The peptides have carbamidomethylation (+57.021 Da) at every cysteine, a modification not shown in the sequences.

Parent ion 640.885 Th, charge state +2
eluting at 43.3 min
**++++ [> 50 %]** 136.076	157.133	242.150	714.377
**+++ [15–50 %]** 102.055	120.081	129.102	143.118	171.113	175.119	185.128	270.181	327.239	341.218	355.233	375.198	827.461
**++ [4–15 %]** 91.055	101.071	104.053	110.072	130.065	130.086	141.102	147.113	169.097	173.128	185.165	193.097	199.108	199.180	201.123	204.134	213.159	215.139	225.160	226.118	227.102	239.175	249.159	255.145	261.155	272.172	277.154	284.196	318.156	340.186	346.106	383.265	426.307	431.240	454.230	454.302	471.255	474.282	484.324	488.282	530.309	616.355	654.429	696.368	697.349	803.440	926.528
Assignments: none made
Proposed peptides: none found

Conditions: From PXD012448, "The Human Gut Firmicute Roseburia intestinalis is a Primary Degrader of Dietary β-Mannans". Sample origin: Roseburia intestinalis L1-82. The sample: strain: L1-82; genome: PRJNA30005; medium: YCFA with 0.5% glucose; time: mid-exponential phase. The digest was prepared with trypsin. Instrument: Q Exactive, HCD.